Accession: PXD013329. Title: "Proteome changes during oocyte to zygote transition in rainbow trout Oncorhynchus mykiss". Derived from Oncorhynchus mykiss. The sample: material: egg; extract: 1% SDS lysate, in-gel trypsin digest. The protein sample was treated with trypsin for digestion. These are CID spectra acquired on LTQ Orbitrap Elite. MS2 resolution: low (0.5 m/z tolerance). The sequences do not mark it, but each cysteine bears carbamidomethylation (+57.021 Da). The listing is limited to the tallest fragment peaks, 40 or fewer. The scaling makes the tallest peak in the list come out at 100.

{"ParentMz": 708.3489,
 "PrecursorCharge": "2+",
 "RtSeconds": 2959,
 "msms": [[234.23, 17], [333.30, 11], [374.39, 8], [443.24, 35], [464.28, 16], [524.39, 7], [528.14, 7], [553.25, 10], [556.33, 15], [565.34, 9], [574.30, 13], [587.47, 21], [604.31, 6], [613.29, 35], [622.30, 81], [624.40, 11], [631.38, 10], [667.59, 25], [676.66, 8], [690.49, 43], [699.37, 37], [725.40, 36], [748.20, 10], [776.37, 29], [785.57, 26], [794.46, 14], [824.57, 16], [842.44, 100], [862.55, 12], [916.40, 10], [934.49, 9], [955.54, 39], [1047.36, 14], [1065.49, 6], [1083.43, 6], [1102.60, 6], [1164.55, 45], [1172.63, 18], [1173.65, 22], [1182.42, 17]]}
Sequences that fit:
1) ELAM(+15.99)LGYGTMVSK [0.99]
Elemental formula: C61H102N14O20S2 | Error: -0.3 ppm | Share of listed intensity explained: 74% | Cleavages seen: 10 of 12 | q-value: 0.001 | Neutral mass: 1414.683 Da
Peak labels: y2 234.23; y3 333.30; b4-H2O 443.24; y4 464.28; b5-H2O 556.33; y5 565.34; b5 574.30; y11^2 587.47; y6-H2O 604.31; b6-H2O 613.29; y6 622.30; b6 631.38; parent-H2O^2 699.37; b7-H2O 776.37; y7 785.57; b7 794.46; y8-H2O 824.57; y8 842.44; b9-H2O 934.49; y9 955.54; b10-H2O 1065.49; b10 1083.43; y10 1102.60; b11-H2O 1164.55; y11 1173.65; b11 1182.42